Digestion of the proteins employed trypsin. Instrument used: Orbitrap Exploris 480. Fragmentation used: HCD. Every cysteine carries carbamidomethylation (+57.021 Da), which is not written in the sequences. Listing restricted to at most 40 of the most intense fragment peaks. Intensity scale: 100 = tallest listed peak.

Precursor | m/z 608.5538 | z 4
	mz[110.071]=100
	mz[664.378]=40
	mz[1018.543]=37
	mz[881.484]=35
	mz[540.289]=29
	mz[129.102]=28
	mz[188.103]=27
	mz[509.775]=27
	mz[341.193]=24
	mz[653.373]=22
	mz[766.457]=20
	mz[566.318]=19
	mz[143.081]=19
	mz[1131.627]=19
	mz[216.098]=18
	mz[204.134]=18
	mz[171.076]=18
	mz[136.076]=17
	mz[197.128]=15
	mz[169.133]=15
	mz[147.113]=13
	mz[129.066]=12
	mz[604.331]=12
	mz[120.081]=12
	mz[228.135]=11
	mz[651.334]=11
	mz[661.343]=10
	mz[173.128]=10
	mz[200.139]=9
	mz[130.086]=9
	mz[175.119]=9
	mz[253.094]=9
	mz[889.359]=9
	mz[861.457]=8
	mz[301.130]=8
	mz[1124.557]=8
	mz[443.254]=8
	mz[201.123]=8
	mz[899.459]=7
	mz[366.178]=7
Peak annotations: 110.071: immonium H, 129.102: y1-18, 130.086: y1-17, 136.076: immonium Y, 147.113: y1, 169.133: internal-PV-28, 188.103: a2, 197.128: internal-PV, 204.134: y2, 216.098: b2, 253.094: internal-HD, 301.130: internal-YH, 341.193: y3, 366.178: internal-IHD, 443.254: y12^3, 509.775: y9^2, 540.289: y5, 566.318: y10^2, 651.334: y17^3, 653.373: y6, 664.378: y12^2, 766.457: y7, 881.484: y8, 899.459: y16-17^2, 1018.543: y9, 1131.627: y10
Proposed sequence: NTTYHQMNNPVIHDLLAQHGK
Probability correct: 99%
PTMs: none; Formula: C105H163N33O32S; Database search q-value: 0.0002; Observed mass: 2430.186 Da